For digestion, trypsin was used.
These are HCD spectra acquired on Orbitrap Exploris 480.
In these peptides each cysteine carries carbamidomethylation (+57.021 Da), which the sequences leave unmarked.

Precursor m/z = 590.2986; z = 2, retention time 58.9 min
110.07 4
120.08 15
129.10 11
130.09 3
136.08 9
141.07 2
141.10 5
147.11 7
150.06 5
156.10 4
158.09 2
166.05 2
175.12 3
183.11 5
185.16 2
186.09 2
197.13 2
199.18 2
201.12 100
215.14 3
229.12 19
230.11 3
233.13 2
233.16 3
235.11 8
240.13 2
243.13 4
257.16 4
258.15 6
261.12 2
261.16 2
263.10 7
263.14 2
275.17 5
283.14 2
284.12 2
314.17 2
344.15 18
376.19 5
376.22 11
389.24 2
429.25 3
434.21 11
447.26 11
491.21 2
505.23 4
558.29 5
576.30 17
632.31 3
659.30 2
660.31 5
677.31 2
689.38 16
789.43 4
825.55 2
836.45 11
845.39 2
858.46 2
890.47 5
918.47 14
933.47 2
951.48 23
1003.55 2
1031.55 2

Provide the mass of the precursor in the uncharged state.
By the relation M = (m/z − 1.00728) × 2, M is 1178.583 Da.

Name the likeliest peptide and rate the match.
DIDFIEATQK (prob. 99%)

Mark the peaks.
imm(F) = 120.08, y1-H2O = 129.10, y1-NH3 = 130.09, y1 = 147.11, a2 = 201.12, IE-CO internal = 215.14, b2 = 229.12, TQ internal = 230.11, FI-CO internal = 233.16, DF-CO internal = 235.11, IE internal = 243.13, y2-H2O = 257.16, y2-NH3 = 258.15, FI internal = 261.16, DF internal = 263.10, y2 = 275.17, IEA internal = 314.17, b3 = 344.15, IDF internal = 376.19, y3 = 376.22, y4-H2O = 429.25, y4 = 447.26, b4 = 491.21, DFIE internal = 505.23, y5-H2O = 558.29, y5 = 576.30, y6 = 689.38, y7 = 836.45, y8-H2O = 933.47, y8 = 951.48

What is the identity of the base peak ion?
Assignment for m/z 201.12: a2, i.e. the first 2 residues (DI), charge 1+, minus CO.

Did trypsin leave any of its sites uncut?
None present.